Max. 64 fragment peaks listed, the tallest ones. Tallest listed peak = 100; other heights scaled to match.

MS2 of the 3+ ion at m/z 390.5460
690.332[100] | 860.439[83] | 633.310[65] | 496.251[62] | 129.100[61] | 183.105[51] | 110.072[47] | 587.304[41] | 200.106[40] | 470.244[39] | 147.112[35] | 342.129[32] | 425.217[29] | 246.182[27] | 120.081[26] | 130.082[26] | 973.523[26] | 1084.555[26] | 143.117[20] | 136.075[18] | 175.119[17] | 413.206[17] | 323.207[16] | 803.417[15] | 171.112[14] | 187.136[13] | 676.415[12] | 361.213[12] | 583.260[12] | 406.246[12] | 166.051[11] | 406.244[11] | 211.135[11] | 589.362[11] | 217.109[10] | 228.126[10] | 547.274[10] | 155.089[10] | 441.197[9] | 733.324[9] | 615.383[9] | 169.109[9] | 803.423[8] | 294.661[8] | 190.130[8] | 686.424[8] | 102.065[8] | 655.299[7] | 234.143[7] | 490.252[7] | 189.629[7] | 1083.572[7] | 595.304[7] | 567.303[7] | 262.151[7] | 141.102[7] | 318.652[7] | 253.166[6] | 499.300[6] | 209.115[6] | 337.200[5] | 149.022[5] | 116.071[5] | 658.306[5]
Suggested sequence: KPPM(ox)LPEDVK
Conf.: fairly high, 90%
PTMs: oxidation on M4
Molecular formula: C52H88N12O16S
Theoretical neutral mass: 1168.6162 Da
Bond coverage: 6 of 9
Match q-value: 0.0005
Stretches of unproven order: K1-P3, E7-D8
Peak labels: 147.112 (y1); 246.182 (y2); 490.252 (y4); 587.304 (y5); 323.207 (b3); 470.244 (b4); 406.246 (b4-CH4SO)

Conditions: Proteins were digested with trypsin.